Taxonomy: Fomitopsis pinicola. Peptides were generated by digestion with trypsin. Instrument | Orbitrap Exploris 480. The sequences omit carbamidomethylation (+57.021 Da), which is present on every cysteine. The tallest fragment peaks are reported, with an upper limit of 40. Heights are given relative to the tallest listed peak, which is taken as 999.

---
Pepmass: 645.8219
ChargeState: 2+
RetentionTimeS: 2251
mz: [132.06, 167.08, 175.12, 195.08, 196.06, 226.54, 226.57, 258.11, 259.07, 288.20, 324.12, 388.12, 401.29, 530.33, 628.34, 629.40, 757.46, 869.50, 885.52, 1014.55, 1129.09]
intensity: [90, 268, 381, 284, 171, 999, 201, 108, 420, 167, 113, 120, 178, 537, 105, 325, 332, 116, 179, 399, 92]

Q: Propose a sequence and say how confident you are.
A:
* EM(ox)EQQVEILR | 99%

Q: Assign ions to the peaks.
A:
m/z 175.12: y1
m/z 288.20: y2
m/z 401.29: y3
m/z 530.33: y4
m/z 629.40: y5
m/z 757.46: y6
m/z 885.52: y7
m/z 1014.55: y8
m/z 259.07: b2-H2O
m/z 388.12: b3-H2O
m/z 258.11: int. EQ

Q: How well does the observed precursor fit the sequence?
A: The calculated m/z equals 645.8216; accordingly, the error equals +0.5 ppm.

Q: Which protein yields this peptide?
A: Cytoskeleton assembly control protein (DAEQUDRAFT_16941, A0A165UJH6, Daedalea quercina), residues 1034 to 1043; the same sequence is also encoded elsewhere (other genes: 1).

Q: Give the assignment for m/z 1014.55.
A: Peak m/z 1014.55 -> y8: the last 8 residues (EQQVEILR), charge 1+.